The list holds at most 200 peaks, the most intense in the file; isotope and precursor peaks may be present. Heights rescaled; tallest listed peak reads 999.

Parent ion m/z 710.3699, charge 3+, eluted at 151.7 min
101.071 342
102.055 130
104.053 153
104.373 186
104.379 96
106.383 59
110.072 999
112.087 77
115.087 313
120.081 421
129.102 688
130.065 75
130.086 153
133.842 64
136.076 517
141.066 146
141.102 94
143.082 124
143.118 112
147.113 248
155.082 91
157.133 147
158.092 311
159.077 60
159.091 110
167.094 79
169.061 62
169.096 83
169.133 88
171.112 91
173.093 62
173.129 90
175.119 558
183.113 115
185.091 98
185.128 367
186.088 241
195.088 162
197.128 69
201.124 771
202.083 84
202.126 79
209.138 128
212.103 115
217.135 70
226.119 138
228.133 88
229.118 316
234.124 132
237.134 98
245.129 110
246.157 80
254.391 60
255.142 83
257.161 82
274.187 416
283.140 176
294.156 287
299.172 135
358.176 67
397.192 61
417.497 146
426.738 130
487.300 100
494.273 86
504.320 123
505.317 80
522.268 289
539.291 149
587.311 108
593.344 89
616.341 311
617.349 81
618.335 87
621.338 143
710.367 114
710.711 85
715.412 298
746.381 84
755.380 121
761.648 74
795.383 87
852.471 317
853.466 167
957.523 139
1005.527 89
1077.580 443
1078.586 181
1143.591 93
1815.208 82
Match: DIVGHVMQATPQHVEQALR (confidence 99%)
Mods: none; Elemental formula: C91H149N29O28S; Theoretical neutral mass: 2128.0848 Da; Explained intensity: 43%; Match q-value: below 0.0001; Protein's organism: Bordetella bronchiseptica; Order taken from the database: D1-I2, V3-H5, M7-T10, P11-Q12, Q16-L18
Matched peaks: 175.119 [y1] | 487.300 [y4] | 616.341 [y5] | 715.412 [y6] | 852.471 [y7] | 426.738 [y7++] | 1077.580 [y9] | 539.291 [y9++] | 229.118 [b2] | 522.268 [b5] | 621.338 [b6] | 158.092 [y1-NH3] | 746.381 [y13-NH3++] | 201.124 [a2] | 494.273 [a5] | 593.344 [a6] | 710.367 [prec+++] | 294.156 [VGH internal] | 101.071 [immonium Q] | 102.055 [immonium E] | 104.053 [immonium M] | 110.072 [immonium H] | 112.087 [immonium R-NH3] | 202.126 [a2 iso1] | 617.349 [y5 iso1] | 1078.586 [y9 iso1]

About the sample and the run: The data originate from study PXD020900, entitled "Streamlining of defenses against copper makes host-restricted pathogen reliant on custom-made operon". The sample was taken from Bordetella bronchiseptica. The sample: material: cells; medium: Stainer-Scholte medium. For digestion, trypsin was used. Acquisition was done on Q Exactive.